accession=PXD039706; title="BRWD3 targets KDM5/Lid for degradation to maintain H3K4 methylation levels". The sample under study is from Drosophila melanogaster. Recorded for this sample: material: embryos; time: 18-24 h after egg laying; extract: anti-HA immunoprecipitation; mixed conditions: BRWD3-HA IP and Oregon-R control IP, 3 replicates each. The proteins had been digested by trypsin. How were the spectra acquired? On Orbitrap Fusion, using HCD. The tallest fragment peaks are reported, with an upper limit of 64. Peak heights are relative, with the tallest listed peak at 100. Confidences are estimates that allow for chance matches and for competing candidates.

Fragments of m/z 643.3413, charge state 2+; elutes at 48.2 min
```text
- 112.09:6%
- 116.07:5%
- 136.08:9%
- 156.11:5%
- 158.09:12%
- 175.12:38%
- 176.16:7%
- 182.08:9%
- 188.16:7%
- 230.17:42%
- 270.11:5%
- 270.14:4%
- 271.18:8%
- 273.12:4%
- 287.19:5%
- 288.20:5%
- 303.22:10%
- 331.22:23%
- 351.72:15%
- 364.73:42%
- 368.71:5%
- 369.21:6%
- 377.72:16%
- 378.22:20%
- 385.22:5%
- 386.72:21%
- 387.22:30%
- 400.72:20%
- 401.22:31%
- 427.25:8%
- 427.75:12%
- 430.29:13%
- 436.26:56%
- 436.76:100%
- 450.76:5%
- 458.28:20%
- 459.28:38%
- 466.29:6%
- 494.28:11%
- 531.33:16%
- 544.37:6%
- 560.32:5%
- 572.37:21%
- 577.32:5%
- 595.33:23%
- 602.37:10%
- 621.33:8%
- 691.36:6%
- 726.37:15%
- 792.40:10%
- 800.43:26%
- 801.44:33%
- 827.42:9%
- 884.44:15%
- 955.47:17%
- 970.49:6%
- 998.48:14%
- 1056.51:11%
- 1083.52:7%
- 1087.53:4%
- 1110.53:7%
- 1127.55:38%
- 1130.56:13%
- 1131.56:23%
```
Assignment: (+229.16)-TYTMTGNLR 99%
Mods: a TMT 6/10/11-plex tag on the N-terminus
Elemental formula: C52[13C]4H93N14[15N]O17S
Precursor mass error: -1.4 ppm
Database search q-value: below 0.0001
Protein: Kinesin-like protein (pav, Q8SXT9)
Position in protein: 133-141
Organism: Drosophila melanogaster
Annotation: Imm-R-NH3 112.09, Imm-Y 136.08, y1-NH3 158.09, y1 175.12, intact tag 230.17, y2-NH3 271.18, int TGN 273.12, y2 288.20, a1 303.22, b1 331.22, y3-NH3 385.22, a2 466.29, b2 494.28, y5 560.32, b3-H2O 577.32, b3 595.33, y6 691.36, b4 726.37, y7 792.40, b5 827.42, b6 884.44, y8 955.47, a7 970.49, b7 998.48